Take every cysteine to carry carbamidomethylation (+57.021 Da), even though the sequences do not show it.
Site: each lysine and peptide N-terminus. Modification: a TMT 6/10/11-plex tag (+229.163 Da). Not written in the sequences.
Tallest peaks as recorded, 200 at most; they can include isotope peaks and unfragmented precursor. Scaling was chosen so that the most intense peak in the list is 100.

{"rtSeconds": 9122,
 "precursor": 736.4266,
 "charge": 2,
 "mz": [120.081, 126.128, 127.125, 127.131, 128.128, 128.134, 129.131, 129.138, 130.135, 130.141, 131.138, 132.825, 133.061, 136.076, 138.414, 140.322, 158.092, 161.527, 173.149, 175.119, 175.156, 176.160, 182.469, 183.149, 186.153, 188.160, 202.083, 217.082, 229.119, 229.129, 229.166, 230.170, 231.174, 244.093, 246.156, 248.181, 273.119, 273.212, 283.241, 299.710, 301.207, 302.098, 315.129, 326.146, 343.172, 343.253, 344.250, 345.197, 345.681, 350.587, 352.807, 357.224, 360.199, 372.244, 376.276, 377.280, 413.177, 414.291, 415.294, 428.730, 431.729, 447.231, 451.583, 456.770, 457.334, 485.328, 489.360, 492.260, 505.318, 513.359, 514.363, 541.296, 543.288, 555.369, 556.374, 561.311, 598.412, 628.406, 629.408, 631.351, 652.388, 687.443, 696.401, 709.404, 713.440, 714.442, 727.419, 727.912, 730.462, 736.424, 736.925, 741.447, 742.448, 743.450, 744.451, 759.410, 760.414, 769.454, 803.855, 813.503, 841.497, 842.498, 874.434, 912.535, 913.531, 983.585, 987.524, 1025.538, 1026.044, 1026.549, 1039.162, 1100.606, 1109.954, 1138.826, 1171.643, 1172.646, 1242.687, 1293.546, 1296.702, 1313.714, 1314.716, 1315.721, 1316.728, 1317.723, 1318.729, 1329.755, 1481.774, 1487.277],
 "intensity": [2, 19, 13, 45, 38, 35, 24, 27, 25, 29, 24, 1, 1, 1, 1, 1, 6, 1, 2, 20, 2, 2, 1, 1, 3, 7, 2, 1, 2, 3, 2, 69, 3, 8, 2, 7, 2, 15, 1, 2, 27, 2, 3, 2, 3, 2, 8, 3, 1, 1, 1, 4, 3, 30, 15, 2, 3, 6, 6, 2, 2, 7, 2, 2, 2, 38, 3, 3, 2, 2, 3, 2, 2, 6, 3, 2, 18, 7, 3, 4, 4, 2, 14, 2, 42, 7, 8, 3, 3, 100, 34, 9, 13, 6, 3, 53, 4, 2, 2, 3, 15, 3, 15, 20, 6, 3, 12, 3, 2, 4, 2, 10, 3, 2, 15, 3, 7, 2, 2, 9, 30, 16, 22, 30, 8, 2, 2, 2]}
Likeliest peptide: AALLDQALSNAR
Conf.: 99%
Mods: only the fixed ones
Formula: C60[13C]4H111N18[15N]O20
Share of listed intensity explained: 72%
Cleavages seen: 11 of 11
Marked peaks: 175.119 (y(1)), 246.156 (y(2)), 360.199 (y(3)), 447.231 (y(4)), 631.351 (y(6)), 759.410 (y(7)), 874.434 (y(8)), 987.524 (y(9)), 1100.606 (y(10)), 1171.643 (y(11)), 301.207 (b(1)), 372.244 (b(2)), 485.328 (b(3)), 598.412 (b(4)), 713.440 (b(5)), 841.497 (b(6)), 912.535 (b(7)), 158.092 (y(1)-NH3), 229.129 (y(2)-NH3), 343.172 (y(3)-NH3), 543.288 (y(5)-NH3), 273.212 (a(1)), 344.250 (a(2)), 457.334 (a(3)), 813.503 (a(6)), 727.419 (prec-H2O^2+), 727.912 (prec-NH3^2+), 736.424 (prec^2+), 202.083 (internal SN), 229.119 (internal LD), 244.093 (internal DQ), 273.119 (internal SNA), 315.129 (internal DQA), 230.170 (cleaved tag), 126.128 (reporter ion), 127.125 (reporter ion), 127.131 (reporter ion), 128.128 (reporter ion), 128.134 (reporter ion), 129.131 (reporter ion), 129.138 (reporter ion), 130.135 (reporter ion), 130.141 (reporter ion), 131.138 (reporter ion), 231.174 (cleaved tag isotope), 714.442 (b(5) isotope), 736.925 (prec^2+ isotope), 760.414 (y(7) isotope), 842.498 (b(6) isotope), 913.531 (b(7) isotope), 1172.646 (y(11) isotope)

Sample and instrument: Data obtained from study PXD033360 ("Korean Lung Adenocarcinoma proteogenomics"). Taxon: Homo sapiens. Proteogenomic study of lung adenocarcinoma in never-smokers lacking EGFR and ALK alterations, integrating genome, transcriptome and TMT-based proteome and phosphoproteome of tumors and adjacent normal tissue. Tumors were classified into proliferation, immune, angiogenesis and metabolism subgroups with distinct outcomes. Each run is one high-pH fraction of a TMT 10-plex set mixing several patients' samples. Sample conditions: material: lung tissue; clinical group: never-smoker lung adenocarcinoma without EGFR or ALK alteration; extract: tryptic peptides, high-pH reversed-phase fraction, global proteome; fraction: 13. Protein cleavage by trypsin. Setup: Q Exactive, HCD.